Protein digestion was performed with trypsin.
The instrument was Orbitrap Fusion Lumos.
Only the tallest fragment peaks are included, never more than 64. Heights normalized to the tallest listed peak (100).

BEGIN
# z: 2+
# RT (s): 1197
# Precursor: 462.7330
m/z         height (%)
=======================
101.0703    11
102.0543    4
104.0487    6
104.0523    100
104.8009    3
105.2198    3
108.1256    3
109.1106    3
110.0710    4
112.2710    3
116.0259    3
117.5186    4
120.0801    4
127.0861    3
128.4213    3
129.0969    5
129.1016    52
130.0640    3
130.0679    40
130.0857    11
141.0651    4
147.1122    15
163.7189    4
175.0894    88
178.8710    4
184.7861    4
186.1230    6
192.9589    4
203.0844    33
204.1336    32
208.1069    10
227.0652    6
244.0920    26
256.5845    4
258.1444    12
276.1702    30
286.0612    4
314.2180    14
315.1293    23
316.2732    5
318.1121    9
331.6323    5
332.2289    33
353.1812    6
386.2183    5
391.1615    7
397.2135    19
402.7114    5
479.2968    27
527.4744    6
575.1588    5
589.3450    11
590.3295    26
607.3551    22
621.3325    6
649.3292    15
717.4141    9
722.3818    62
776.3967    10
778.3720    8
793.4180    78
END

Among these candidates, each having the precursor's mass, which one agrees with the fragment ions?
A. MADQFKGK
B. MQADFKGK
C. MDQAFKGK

Option A.

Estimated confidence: 0.99
Peak assignments:
y1: 147.1122
y2: 204.1336
y3: 332.2289
y4: 479.2968
y5: 607.3551
y6: 722.3818
y7: 793.4180
y7++: 397.2135
b2: 203.0844
b3: 318.1121
y1-H2O: 129.1016
y1-NH3: 130.0857
y2-H2O: 186.1230
y3-H2O: 314.2180
y5-NH3: 590.3295
y6-NH3++: 353.1812
y7-NH3: 776.3967
a2: 175.0894
DQ internal: 244.0920
FK internal: 276.1702
ADQ internal: 315.1293
DQF internal: 391.1615
imm Q: 101.0703
imm M: 104.0523
imm F: 120.0801